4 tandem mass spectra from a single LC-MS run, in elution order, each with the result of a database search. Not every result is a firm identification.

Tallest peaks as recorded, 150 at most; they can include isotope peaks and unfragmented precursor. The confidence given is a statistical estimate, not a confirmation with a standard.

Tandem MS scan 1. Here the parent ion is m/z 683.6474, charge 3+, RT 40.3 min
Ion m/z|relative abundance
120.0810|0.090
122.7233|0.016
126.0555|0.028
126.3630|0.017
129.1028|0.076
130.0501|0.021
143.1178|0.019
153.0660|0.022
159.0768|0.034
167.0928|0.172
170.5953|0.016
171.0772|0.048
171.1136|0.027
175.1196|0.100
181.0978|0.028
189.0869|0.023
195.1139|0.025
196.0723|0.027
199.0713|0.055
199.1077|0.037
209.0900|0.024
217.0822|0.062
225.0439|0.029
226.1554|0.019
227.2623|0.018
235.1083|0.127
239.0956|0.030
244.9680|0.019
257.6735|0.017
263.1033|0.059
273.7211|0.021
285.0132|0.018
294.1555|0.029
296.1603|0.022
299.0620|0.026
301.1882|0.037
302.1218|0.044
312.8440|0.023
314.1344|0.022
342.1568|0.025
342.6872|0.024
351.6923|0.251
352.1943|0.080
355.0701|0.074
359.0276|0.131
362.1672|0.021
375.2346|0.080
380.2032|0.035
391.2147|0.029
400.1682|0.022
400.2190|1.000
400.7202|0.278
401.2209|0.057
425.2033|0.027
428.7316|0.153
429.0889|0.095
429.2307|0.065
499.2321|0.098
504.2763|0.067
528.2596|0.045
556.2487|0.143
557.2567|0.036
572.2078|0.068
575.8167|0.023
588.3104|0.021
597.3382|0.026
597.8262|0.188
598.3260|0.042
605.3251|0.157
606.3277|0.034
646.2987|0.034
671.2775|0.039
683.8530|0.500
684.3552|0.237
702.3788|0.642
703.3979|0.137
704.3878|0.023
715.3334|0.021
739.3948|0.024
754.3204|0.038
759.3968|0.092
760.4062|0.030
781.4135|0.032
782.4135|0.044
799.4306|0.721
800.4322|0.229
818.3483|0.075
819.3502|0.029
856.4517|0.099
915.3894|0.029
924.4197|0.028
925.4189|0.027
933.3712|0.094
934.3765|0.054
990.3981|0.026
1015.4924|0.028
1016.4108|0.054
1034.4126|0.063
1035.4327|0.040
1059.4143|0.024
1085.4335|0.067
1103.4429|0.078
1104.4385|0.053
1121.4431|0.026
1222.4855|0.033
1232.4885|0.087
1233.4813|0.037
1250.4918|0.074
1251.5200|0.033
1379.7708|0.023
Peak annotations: F immonium = 120.0810, TS-H2O internal = 171.0772, PT-CO internal = 171.1136, y1 = 175.1196, PT-H2O internal = 181.0978, TS internal = 189.0869, PP internal = 195.1139, DT-H2O internal = 199.0713, PT internal = 199.1077, DT internal = 217.0822, a2 = 235.1083, b2 = 263.1033, y5-H2O 2+ = 294.1555, PPT internal = 296.1603, SEP internal = 314.1344, y6-H2O 2+ = 342.6872, y6 2+ = 351.6923, y6 2+ isotope = 352.1943, b3 = 362.1672, y3 = 375.2346, y7-H2O 2+ = 391.2147, y7 2+ = 400.2190, y7 2+ isotope = 400.7202, y7 2+ 2nd isotope = 401.2209, EPPT internal = 425.2033, b4 = 499.2321, y4 = 504.2763, VHFD[Carbamidomethyl] internal = 556.2487, VHFD[Carbamidomethyl] internal isotope = 557.2567, HFD[Carbamidomethyl]D internal = 572.2078, y5 = 605.3251, y5 isotope = 606.3277, b5 = 646.2987, y6 = 702.3788, y7-H2O = 781.4135, y7-NH3 = 782.4135, y7 = 799.4306, y7 isotope = 800.4322, b6 = 818.3483, b6 isotope = 819.3502, b7 = 933.3712, b7 isotope = 934.3765, y9 = 1015.4924, b8-H2O = 1016.4108, b8 = 1034.4126, b9-H2O = 1103.4429, b9-H2O isotope = 1104.4385, b9 = 1121.4431, b10-H2O = 1232.4885, b10-H2O isotope = 1233.4813, b10 = 1250.4918
Interpretation: DFVHFD[Carbamidomethyl]DTSEPPTETVR (0.60); or DFVH[Carbamidomethyl]FDDTSEPPTETVR (0.10)
Neutral mass: 2047.920 Da

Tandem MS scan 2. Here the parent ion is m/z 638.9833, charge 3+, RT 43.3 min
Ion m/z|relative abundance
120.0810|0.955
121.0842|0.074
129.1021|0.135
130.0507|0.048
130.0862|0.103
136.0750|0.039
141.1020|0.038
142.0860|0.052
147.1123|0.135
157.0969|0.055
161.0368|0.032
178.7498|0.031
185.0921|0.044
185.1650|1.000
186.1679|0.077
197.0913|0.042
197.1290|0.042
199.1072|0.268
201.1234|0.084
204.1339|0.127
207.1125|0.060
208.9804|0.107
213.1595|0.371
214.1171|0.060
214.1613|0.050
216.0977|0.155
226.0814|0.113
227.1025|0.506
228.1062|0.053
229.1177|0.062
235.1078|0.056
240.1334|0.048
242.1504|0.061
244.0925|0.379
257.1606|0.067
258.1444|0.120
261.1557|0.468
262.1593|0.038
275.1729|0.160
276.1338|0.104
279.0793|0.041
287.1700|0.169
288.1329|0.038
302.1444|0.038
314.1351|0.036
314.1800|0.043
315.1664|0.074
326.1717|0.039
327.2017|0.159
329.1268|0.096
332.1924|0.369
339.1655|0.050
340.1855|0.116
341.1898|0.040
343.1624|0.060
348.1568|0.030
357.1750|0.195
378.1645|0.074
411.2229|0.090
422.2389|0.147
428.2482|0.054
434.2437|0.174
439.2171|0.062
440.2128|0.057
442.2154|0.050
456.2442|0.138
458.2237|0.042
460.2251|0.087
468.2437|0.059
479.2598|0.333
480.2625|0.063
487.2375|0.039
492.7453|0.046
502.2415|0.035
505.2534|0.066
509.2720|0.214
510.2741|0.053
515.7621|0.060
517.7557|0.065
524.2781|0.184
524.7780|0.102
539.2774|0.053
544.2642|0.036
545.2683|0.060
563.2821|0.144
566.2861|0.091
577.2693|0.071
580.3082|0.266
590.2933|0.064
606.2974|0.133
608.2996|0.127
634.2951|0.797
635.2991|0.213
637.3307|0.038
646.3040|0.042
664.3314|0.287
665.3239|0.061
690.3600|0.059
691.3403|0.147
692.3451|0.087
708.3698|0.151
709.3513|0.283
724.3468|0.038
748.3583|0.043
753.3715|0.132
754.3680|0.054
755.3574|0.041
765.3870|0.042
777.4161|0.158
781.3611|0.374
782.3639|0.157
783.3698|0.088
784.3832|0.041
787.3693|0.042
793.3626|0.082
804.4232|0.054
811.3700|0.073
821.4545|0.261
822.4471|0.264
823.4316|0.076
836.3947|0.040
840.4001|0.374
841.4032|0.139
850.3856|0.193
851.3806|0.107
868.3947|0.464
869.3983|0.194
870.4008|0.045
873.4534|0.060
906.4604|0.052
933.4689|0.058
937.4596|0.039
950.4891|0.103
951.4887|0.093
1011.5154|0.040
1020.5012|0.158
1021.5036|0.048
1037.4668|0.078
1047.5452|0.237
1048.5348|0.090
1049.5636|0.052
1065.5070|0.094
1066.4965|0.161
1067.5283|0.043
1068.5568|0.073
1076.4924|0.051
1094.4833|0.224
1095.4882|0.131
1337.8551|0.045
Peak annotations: F immonium = 120.0810, F immonium isotope = 121.0842, y1-H2O = 129.1021, y1-NH3 = 130.0862, y1 = 147.1123, y2-H2O = 257.1606, y2-NH3 = 258.1444, y2 = 275.1729, SPE internal = 314.1351, PEL internal = 340.1855, PEL internal isotope = 341.1898, y7 2+ = 411.2229, y3 = 422.2389, PELQ internal = 468.2437, b4-H2O = 487.2375, b4 = 505.2534, y4 = 509.2720, y4 isotope = 510.2741, y9-NH3 2+ = 515.7621, y9 2+ = 524.2781, y9 2+ isotope = 524.7780, y5-NH3 = 563.2821, y5 = 580.3082, a5 = 606.2974, b5 = 634.2951, b5 isotope = 635.2991, y6-H2O = 690.3600, y6-NH3 = 691.3403, y6-NH3 isotope = 692.3451, y6 = 708.3698, a6 = 753.3715, a6 isotope = 754.3680, b6 = 781.3611, b6 isotope = 782.3639, b6 2nd isotope = 783.3698, y7-NH3 = 804.4232, y7 = 821.4545, a7 = 840.4001, a7 isotope = 841.4032, b7-H2O = 850.3856, b7 = 868.3947, b7 isotope = 869.3983, b7 2nd isotope = 870.4008, y8-NH3 = 933.4689, y8 = 950.4891, y8 isotope = 951.4887, y9 = 1047.5452, a9 = 1066.4965, b9-H2O = 1076.4924, b9 = 1094.4833, b9 isotope = 1095.4882
Interpretation: [Carbamidomethyl]-RFGSEFSPELQASFQK (0.45); or RFGSE[Carbamidomethyl]FSPELQASFQK (0.10)
Neutral mass: 1913.928 Da

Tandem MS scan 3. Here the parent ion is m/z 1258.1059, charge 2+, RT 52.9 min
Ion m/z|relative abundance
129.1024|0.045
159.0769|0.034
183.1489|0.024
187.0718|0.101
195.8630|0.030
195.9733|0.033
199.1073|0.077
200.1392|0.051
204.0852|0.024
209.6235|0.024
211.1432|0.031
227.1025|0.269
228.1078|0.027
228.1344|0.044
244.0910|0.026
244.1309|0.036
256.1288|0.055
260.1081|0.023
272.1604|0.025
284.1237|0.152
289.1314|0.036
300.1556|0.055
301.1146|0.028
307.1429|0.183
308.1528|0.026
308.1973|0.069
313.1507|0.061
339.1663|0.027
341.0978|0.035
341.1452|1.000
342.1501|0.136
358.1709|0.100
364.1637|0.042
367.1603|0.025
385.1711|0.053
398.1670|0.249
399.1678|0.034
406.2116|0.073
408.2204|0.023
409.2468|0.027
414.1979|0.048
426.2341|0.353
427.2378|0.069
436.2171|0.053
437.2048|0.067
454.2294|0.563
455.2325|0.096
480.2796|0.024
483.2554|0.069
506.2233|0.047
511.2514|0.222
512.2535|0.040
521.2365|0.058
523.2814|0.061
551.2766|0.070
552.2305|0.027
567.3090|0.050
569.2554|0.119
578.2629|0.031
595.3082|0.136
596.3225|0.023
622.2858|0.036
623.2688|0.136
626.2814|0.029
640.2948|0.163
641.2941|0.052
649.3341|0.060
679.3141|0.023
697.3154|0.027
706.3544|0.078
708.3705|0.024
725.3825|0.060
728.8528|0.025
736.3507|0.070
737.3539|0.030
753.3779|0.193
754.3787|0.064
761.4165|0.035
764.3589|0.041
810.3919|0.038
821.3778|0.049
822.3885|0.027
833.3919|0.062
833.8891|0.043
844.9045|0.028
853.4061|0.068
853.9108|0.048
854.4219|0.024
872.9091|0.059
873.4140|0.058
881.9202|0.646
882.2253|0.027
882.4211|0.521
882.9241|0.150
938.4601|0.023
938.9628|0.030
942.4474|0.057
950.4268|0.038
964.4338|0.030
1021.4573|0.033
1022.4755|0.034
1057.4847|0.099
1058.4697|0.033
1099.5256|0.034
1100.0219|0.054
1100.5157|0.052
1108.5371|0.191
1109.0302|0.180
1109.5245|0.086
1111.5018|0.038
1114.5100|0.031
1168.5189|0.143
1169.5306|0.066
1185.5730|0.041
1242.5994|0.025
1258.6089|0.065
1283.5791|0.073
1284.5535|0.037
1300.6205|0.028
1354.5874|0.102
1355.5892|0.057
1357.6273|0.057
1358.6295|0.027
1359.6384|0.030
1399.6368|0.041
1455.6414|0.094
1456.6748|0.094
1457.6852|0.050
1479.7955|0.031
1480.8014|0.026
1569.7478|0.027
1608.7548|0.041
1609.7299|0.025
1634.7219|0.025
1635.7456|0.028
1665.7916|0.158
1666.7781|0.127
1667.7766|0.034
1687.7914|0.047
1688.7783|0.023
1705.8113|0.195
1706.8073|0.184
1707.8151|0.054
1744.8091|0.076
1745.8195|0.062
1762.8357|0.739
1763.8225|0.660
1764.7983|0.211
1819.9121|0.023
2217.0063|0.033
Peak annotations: y1-H2O = 129.1024, a2 = 159.0769, b2 = 187.0718, a3 = 272.1604, y2-H2O = 289.1314, b3 = 300.1556, y2 = 307.1429, LPP internal = 308.1973, PEN internal = 341.1452, PEN internal isotope = 342.1501, y3 = 406.2116, PPLT internal = 409.2468, IPEN internal = 454.2294, IPEN internal isotope = 455.2325, PPLTA internal = 480.2796, y4 = 521.2365, PPLTAD internal = 595.3082, b6-H2O = 622.2858, b6-NH3 = 623.2688, b6 = 640.2948, b6 isotope = 641.2941, y5 = 649.3341, a7 = 725.3825, b7-NH3 = 736.3507, b7-NH3 isotope = 737.3539, b7 = 753.3779, b7 isotope = 754.3787, y6 = 764.3589, y14 2+ = 833.3919, y14 2+ isotope = 833.8891, y15-H2O 2+ = 872.9091, y15-H2O 2+ isotope = 873.4140, y15 2+ = 881.9202, y15 2+ isotope = 882.4211, y15 2+ 2nd isotope = 882.9241, y16 2+ = 938.4601, y16 2+ isotope = 938.9628, y7 = 950.4268, y8 = 1021.4573, y19-H2O 2+ = 1099.5256, y19-NH3 2+ = 1100.0219, y19-NH3 2+ isotope = 1100.5157, y19 2+ = 1108.5371, y19 2+ isotope = 1109.0302, y19 2+ 2nd isotope = 1109.5245, y9 = 1168.5189, y9 isotope = 1169.5306, y11 = 1354.5874, y11 isotope = 1355.5892, y12 = 1455.6414, y14 = 1665.7916, y15-H2O = 1744.8091, y15-H2O isotope = 1745.8195, y15 = 1762.8357
Interpretation: DAIPENLPPLTADFAE[Carbamidomethyl]DKDVC[Carbamidomethyl]K (0.30); or DAIPENLPPLTADFAED[Carbamidomethyl]KDVC[Carbamidomethyl]K (0.25); or DAIPENLPPLTADFAEDKD[Carbamidomethyl]VC[Carbamidomethyl]K (0.10); or DAIPENLPPLTADFAEDK[Carbamidomethyl]DVC[Carbamidomethyl]K (0.05)
Neutral mass: 2514.197 Da

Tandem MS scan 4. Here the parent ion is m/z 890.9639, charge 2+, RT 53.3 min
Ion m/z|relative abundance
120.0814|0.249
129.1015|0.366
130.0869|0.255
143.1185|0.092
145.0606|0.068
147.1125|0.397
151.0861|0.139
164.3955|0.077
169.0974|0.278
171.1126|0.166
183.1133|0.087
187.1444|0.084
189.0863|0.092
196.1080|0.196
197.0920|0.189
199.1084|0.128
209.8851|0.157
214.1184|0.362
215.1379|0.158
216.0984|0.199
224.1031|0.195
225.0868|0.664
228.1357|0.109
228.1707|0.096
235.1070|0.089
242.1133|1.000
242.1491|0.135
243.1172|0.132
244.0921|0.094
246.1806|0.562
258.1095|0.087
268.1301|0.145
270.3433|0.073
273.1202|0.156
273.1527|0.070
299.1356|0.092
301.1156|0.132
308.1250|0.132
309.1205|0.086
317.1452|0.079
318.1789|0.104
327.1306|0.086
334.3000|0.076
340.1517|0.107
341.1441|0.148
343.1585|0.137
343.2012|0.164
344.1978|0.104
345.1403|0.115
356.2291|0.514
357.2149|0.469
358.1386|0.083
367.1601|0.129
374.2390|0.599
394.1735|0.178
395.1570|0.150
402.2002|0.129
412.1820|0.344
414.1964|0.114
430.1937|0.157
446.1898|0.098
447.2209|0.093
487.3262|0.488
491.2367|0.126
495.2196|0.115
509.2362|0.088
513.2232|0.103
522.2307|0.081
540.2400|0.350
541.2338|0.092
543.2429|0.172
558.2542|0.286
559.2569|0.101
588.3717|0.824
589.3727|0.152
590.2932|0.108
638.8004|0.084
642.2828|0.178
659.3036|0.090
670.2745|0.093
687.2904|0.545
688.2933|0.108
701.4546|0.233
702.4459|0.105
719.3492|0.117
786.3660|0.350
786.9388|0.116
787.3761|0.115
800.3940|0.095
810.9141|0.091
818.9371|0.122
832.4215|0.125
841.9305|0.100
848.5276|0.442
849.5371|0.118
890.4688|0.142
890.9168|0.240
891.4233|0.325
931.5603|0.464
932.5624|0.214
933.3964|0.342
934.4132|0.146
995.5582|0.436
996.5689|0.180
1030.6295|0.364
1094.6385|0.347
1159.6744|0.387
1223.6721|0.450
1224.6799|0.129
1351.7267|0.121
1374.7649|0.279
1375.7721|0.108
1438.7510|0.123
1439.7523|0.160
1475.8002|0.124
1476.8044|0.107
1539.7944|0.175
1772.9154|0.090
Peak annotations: F immonium = 120.0814, y1-H2O = 129.1015, y1-NH3 = 130.0869, b1 = 145.0606, y1 = 147.1125, PT-CO internal = 171.1126, LT-CO internal = 187.1444, TS internal = 189.0863, PT internal = 199.1084, a2 = 214.1184, LT internal = 215.1379, SQ internal = 216.0984, b2-H2O = 224.1031, QV internal = 228.1357, y2-H2O = 228.1707, b2 = 242.1133, IQ internal = 242.1491, b2 isotope = 243.1172, y2 = 246.1806, QE internal = 258.1095, TSQ-H2O internal = 299.1356, TSQ internal = 317.1452, SQE-H2O internal = 327.1306, b3 = 343.1585, SQE internal = 345.1403, y3-H2O = 356.2291, y3-NH3 = 357.2149, y3 = 374.2390, a4 = 402.2002, b4-H2O = 412.1820, PTSQ internal = 414.1964, b4 = 430.1937, TSQE internal = 446.1898, y4 = 487.3262, b5-H2O = 540.2400, b5-NH3 = 541.2338, PTSQE internal = 543.2429, b5 = 558.2542, b5 isotope = 559.2569, y5 = 588.3717, y5 isotope = 589.3727, a6 = 659.3036, b6-NH3 = 670.2745, b6 = 687.2904, b6 isotope = 688.2933, y6 = 701.4546, b7 = 786.3660, y14-CH4SO 2+ = 786.9388, b7 isotope = 787.3761, y14 2+ = 818.9371, y7 = 848.5276, y7 isotope = 849.5371, y8-CH4SO = 931.5603, y8-CH4SO isotope = 932.5624, b8 = 933.3964, y8 = 995.5582, y8 isotope = 996.5689, y9-CH4SO = 1030.6295, y9 = 1094.6385, y10-CH4SO = 1159.6744, y10 = 1223.6721, y10 isotope = 1224.6799, y11 = 1351.7267, y12-CH4SO = 1374.7649, y12-CH4SO isotope = 1375.7721, y12 = 1438.7510, y12 isotope = 1439.7523, y13-CH4SO = 1475.8002, y13-CH4SO isotope = 1476.8044, y13 = 1539.7944
Interpretation: [Carbamidomethyl]-SPTSQEVM[Oxidation]FLTIQVK (0.80)
Neutral mass: 1779.913 Da

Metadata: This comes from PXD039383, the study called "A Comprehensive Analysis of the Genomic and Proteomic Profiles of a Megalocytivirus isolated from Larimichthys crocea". Source species: Megalocytivirus sp. The sample: strain: FD201807; material: supernatant of virus-infected cells; genome: OQ475017. Protein digestion was performed with trypsin. Instrument: Q Exactive HF, HCD.